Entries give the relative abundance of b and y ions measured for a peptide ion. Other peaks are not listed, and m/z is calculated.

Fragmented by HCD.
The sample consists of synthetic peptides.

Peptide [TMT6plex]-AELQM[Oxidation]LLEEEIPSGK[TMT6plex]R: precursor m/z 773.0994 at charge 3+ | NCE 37
1499.863; 0.01 y11
1431.724; 0.01 b10
1386.779; 0.02 y10
1273.695; 0.05 y9
1173.639; 0.01 b8
1144.652; 0.04 y8
1044.596; 0.02 b7
1015.610; 0.04 y7
931.512; 0.04 b6
886.567; 0.04 y6
818.428; 0.06 b5
773.483; 1.00 y5
750.435; 0.03 y11++
693.893; 0.03 y10++
676.430; 0.02 y4
671.393; 0.13 b4
637.351; 0.02 y9++
572.830; 0.07 y8++
543.334; 0.12 b3
508.309; 0.06 y7++
443.787; 0.19 y6++
430.250; 0.11 b2
387.245; 0.11 y5++
301.207; 0.05 b1
175.119; 0.05 y1

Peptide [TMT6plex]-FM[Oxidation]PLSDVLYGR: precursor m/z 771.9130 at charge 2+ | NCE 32
1368.707; 0.04 b10
1311.686; 0.04 b9
1166.587; 0.11 y10
1148.622; 0.15 b8
1035.538; 0.15 b7
1019.552; 0.58 y9
936.470; 0.36 b6
922.499; 0.02 y8
821.443; 0.04 b5
809.415; 0.08 y7
734.411; 0.06 b4
722.383; 0.08 y6
607.356; 1.00 y5
524.274; 0.28 b2
508.288; 0.06 y4
395.204; 0.06 y3
377.239; 0.51 b1
232.140; 0.08 y2
175.119; 0.25 y1

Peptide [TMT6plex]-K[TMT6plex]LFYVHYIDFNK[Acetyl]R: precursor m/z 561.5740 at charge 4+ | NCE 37
1134.569; 0.01 y8
1109.712; 0.05 b5
1010.644; 0.04 b4
997.510; 0.12 y7
847.581; 0.01 b3
834.447; 0.25 y6
721.363; 0.37 y5
705.421; 0.01 b7++
623.889; 0.28 b6++
606.336; 0.21 y4
567.788; 0.03 y8++
555.360; 1.00 b5++
546.653; 0.07 b9+++
508.311; 0.01 b8+++
505.826; 0.54 b4++
470.616; 0.03 b7+++
459.267; 0.04 y3
424.294; 0.18 b3++
416.262; 0.17 b6+++
350.760; 0.02 b2++
345.224; 0.01 y2
175.119; 0.04 y1

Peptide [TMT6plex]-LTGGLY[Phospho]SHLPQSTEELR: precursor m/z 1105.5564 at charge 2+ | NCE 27
1867.859; 0.05 y16
1766.811; 0.06 y15
1709.789; 0.04 y14
1539.684; 0.05 y12
1296.654; 0.08 y11
1251.634; 0.59 b9
1209.622; 0.07 y10
1138.550; 0.20 b8
1072.563; 0.18 y9
1001.491; 0.07 b7
959.479; 1.00 y8
934.433; 0.12 y16++
914.459; 0.08 b6
734.368; 0.07 y6
671.429; 0.12 b5
647.336; 0.05 y5
558.345; 0.05 b4
501.323; 0.11 b3
444.302; 0.19 b2
417.246; 0.09 y3
343.254; 0.27 b1
288.203; 0.23 y2
175.119; 0.24 y1

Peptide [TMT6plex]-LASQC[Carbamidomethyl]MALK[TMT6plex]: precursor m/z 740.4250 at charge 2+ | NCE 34
1137.596; 0.26 y8
1104.574; 0.18 b8
1066.559; 0.26 y7
991.490; 0.48 b7
979.527; 0.14 y6
920.453; 0.52 b6
851.468; 0.27 y5
789.413; 0.60 b5
691.437; 0.27 y4
629.382; 0.40 b4
560.397; 0.43 y3
501.323; 0.40 b3
489.360; 0.52 y2
414.291; 0.72 b2
376.276; 1.00 y1
343.254; 1.00 b1

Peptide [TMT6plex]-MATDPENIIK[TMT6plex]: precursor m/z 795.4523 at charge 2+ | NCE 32
1229.694; 0.06 y9
1214.629; 0.06 b9
1158.657; 0.05 y8
1101.545; 0.08 b8
1057.609; 0.05 y7
988.461; 0.10 b7
942.582; 0.73 y6
874.418; 0.06 b6
845.529; 0.02 y5
716.487; 0.09 y4
648.322; 1.00 b4
602.444; 0.05 y3
533.295; 0.09 b3
489.360; 0.17 y2
432.248; 0.13 b2
376.276; 0.30 y1
361.211; 0.18 b1

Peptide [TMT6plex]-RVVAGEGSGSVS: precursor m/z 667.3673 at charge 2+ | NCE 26
1129.616; 0.22 b10
1042.584; 0.08 b9
985.563; 0.05 b8
898.531; 0.03 b7
841.509; 0.09 b6
750.326; 0.02 y9
712.467; 0.02 b5
679.289; 0.02 y8
655.445; 0.04 b4
614.846; 1.00 b11++
584.408; 0.04 b3
565.312; 0.74 b10++
521.796; 0.09 b9++
493.285; 0.04 b8++
485.340; 0.02 b2
449.769; 0.02 b7++
421.258; 0.10 b6++
205.118; 0.07 y2

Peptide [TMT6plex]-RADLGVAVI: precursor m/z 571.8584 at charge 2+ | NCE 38
1011.615; 0.02 b8
912.546; 0.18 b7
841.509; 0.08 b6
742.441; 0.05 b5
506.311; 0.22 b8++
456.777; 1.00 b7++
421.258; 0.44 b6++
386.271; 0.01 b1
371.724; 0.14 b5++
343.213; 0.02 b4++
231.170; 0.11 y2
132.102; 0.07 y1

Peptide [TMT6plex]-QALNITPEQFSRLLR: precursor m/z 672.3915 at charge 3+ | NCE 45
1246.690; 0.02 y10
1145.643; 0.07 y9
1048.590; 0.01 y8
919.547; 0.02 y7
870.525; 0.05 b6
807.944; 0.01 b12++
793.954; 0.02 y13++
791.489; 0.02 y6
769.477; 0.11 b5
656.393; 1.00 b4
644.420; 0.01 y5
623.849; 0.01 y10++
573.325; 0.07 y9++
557.388; 0.01 y4
542.350; 0.51 b3
460.277; 0.06 y7++
429.266; 0.71 b2
396.248; 0.01 y6++
358.229; 0.43 b1
288.203; 0.06 y2
175.119; 0.41 y1
120.081; 0.06 immonium F

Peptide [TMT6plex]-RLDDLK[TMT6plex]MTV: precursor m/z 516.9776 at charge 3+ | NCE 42
935.543; 0.06 y6
842.493; 0.13 b5
820.516; 0.12 y5
729.409; 0.23 b4
707.432; 0.08 y4
614.382; 0.09 b3
600.379; 0.18 b6++
421.750; 0.08 b5++
386.271; 0.23 b1
365.208; 1.00 b4++
307.695; 0.91 b3++
219.134; 0.15 y2
193.639; 0.12 b1++
118.086; 0.08 y1

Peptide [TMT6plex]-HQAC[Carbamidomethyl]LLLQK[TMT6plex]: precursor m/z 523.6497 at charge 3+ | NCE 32
1065.608; 0.03 b7
1003.617; 0.02 y6
952.524; 0.17 b6
843.586; 0.04 y5
839.440; 0.29 b5
730.502; 0.22 y4
726.355; 0.26 b4
617.418; 0.70 y3
566.325; 0.18 b3
504.334; 0.77 y2
495.288; 0.08 b2
476.765; 0.09 b6++
420.223; 0.55 b5++
376.276; 0.42 y1
367.229; 0.09 b1
363.681; 1.00 b4++
309.213; 0.05 y3++
283.666; 0.20 b3++
252.671; 0.03 y2++
248.147; 0.11 b2++